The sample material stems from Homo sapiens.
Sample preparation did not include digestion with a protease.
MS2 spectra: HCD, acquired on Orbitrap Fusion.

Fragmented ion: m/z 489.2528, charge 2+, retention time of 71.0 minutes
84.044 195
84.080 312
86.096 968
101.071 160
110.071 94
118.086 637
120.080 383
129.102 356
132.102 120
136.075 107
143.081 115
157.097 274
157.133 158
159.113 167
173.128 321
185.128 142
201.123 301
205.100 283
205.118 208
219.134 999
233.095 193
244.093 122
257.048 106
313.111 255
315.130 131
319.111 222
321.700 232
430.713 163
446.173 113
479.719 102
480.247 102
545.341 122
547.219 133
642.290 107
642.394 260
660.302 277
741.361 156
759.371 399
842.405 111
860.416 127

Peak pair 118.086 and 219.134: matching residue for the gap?
Measured gap 101.048 versus residue mass 101.048: a match to threonine (T).

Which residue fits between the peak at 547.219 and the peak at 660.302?
The peaks are 113.083 apart, matching leucine or isoleucine (L/I) with residue mass 113.084.

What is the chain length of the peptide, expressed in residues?
9 amino acid residues.

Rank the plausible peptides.
* TMADQIVTV - 99%

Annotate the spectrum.
118.086  y1
219.134  y2
233.095  b2
547.219  b5
660.302  b6
759.371  b7
860.416  b8
201.123  y2-H2O
642.290  b6-H2O
741.361  b7-H2O
842.405  b8-H2O
205.100  a2
480.247  parent-H2O^2
244.093  DQ internal
315.130  ADQ internal
446.173  MADQ internal
84.044  immonium Q-NH3
86.096  immonium L/I
101.071  immonium Q

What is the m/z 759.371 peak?
You are looking at b7 at m/z 759.371, which corresponds to the first 7 residues (TMADQIV), charge 1+.

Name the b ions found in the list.
b2, b5, b6, b7 and b8.

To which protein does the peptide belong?
Syntaxin-binding protein 3 (STXBP3, O00186), residues 176 to 184.

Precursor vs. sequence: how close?
Theoretical m/z = 489.2522, thus error = +1.1 ppm.